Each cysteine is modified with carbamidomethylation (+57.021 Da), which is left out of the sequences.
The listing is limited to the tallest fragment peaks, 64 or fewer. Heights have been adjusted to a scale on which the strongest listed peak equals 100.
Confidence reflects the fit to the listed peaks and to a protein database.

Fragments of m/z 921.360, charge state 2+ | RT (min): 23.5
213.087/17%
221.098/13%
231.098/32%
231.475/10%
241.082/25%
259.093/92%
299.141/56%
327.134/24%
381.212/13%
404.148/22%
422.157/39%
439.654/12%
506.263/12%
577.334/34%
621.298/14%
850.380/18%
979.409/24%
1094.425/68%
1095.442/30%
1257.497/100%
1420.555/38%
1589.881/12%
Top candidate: EEYYYDENDDMEVK
How sure: near certain
PTMs: none
Monoisotopic mass: 1840.6985 Da
Intensity explained: 77%
Bond coverage: 7 of 13
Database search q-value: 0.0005
Neutral mass: 1840.705 Da
Order not fixed by the main ion series: E7-D9, M11-K14
Fragment matches: 506.263 is y4 | 621.298 is y5 +D | 979.409 is y8 +END | 1094.425 is y9 +D | 1257.497 is y10 +Y | 1420.555 is y11 +Y | 259.093 is b2 +EE | 422.157 is b3 +Y | 241.082 is b2-H2O | 404.148 is b3-H2O | 231.098 is a2 | 299.141 is internal-YY-CO | 327.134 is internal-YY

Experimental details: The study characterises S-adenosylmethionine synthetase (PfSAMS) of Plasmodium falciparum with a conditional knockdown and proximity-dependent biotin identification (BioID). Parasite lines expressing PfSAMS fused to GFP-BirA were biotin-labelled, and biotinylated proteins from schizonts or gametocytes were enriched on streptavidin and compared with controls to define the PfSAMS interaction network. Sample conditions: organism: Plasmodium falciparum; strain: NF54; extract: streptavidin pull-down of biotinylated proteins; method: nanoLC-MS/MS Orbitrap Exploris 480 DDA positive mode. Cleavage enzyme: trypsin. Acquired with HCD fragmentation.